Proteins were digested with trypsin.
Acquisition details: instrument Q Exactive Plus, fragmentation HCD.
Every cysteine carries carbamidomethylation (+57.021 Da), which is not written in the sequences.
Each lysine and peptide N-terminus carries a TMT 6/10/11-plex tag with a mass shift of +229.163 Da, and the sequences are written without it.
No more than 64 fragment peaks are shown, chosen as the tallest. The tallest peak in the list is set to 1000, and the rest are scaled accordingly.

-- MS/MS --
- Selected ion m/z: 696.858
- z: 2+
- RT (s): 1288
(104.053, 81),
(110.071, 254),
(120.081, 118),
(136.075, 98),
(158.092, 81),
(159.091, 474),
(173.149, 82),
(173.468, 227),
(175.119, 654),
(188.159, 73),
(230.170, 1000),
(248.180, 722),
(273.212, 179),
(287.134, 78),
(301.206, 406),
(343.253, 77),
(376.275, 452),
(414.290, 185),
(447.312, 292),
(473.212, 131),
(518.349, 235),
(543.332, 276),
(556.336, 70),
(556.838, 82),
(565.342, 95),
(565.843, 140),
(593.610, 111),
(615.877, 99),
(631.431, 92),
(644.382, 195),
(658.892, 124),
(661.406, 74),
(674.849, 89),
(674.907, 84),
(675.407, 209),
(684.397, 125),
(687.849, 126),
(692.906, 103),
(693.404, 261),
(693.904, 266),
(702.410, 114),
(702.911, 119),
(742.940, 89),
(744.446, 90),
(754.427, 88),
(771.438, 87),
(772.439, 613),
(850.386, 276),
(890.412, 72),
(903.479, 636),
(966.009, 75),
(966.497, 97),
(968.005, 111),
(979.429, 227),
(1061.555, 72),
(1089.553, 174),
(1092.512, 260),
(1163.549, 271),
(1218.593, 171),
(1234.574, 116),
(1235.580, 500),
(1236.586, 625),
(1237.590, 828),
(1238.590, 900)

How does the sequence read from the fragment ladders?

Precursor m/z 696.858 at 2+ works out to 1391.701 Da neutral mass.

y ions: C-terminus first, starting mass water plus a proton (19.018):
y1 175.119: +156.101 = R
y(n) 850.386: +675.267 = residues left unassigned
y(n) 979.429: +129.043 = E
y(n) 1092.512: +113.083 = L/I
The last y ion falls 300.20 short of MH+, which corresponds to A with the terminal +229.16

For the b series, read from the N-terminus and start from a proton (1.007):
b1 301.206: +300.199 = A with the terminal +229.16
b2 414.290: +113.084 = L/I
b3 543.332: +129.042 = E
b4 644.382: +101.050 = T
b5 772.439: +128.057 = Q
b6 903.479: +131.040 = M
b7 1089.553: +186.074 = W
b8 1218.593: +129.040 = E
Difference between MH+ less water and the last b ion: 156.11 = R

This spectrum was matched to AIETQMWER, which has a computed mass of 1391.707 Da. These steps cannot tell L from I.

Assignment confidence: 99%
Annotated peaks:
y1	175.12
y6	850.39
y7	979.43
y8	1092.51
b1	301.21
b2	414.29
b3	543.33
b4	644.38
b5	772.44
b6	903.48
b7	1089.55
b8	1218.59
y1-NH3	158.09
y2-NH3	287.13
y3-NH3	473.21
b5-H2O	754.43
a1	273.21
a5	744.45
p-H2O^2	687.85
imm M	104.05
imm W	159.09
intact tag	230.17